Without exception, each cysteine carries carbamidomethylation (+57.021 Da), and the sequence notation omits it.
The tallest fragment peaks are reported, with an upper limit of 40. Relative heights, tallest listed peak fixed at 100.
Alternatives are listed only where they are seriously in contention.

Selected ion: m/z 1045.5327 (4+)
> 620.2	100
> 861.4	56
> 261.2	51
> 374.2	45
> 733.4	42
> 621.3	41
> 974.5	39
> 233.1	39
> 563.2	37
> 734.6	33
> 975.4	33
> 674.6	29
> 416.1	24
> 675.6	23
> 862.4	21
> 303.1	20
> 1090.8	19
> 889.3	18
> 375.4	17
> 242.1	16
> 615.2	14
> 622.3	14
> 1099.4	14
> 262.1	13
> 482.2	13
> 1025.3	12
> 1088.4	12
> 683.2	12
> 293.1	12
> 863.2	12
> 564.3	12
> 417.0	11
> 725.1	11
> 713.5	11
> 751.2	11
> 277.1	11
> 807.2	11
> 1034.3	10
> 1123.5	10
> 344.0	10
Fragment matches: {"y5": 620.2, "y7": 861.4, "y6": 733.4, "y5+i": 621.3, "y8": 974.5, "y4": 563.2, "y3": 416.1, "y7+i": 862.4, "y2": 303.1, "b13²⁺": 615.2, "b22²⁺ or y18²⁺": 1099.4, "y4+i": 564.3}
Peptide candidates: {"FNGGPVGLDTISATIGEESHTIEDVYEPYLLQIGFIQR": "90%"}
Monoisotopic mass: 4178.0848 Da
Source protein: Holliday junction branch migration complex subunit RuvB (ruvB, O32055)
Location: 274-311
Species: Bacillus subtilis
Order not shown by the fragments: F1-A13, T14-L30, Q37-R38

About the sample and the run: Organism: Bacillus subtilis subsp. subtilis NCIB 3610 = ATCC 6051 = DSM 10. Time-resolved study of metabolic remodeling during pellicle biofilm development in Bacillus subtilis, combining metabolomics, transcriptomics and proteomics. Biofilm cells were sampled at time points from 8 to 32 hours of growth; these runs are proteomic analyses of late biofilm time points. Experimental condition: strain: NCIB 3610; material: pellicle biofilm cells; time: 28 h. The proteins underwent trypsin digestion. The technique used to fragment the peptides was HCD. The fragment scans are low resolution (about ±0.5 m/z).